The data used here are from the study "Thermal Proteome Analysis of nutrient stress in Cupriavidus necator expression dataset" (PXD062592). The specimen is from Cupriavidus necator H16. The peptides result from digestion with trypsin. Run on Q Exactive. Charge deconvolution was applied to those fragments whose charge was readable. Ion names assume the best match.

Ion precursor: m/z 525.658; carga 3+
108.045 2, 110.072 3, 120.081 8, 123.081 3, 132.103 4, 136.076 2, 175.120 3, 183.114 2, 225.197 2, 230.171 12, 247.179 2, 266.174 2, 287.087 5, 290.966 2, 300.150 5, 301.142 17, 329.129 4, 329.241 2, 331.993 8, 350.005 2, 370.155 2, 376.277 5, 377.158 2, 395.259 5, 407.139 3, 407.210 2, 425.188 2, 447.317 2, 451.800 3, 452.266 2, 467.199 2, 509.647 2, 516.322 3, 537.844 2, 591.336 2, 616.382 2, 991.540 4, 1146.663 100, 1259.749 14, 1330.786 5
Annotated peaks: b6 1146.663; b7 1259.749; tag ion 230.171; b8 1330.786; b3++ 395.259; y1 132.103; b4++ 451.800; b5++ 516.322
Best hit: [TMT6plex]-K[TMT6plex]AMLEDIAIL
Chance of being right: 0.99
Other candidates: none in contention
Modified residues: a TMT 6/10/11-plex tag on the N-terminus and a TMT 6/10/11-plex tag on K1; Calculated mass: 1573.9519 Da; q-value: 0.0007; From protein: Chaperonin GroEL (groEL, Q0KDR7); Position in protein: 286-295; Neutral mass: 1573.952 Da; Residues the ladder does not order: K1-M3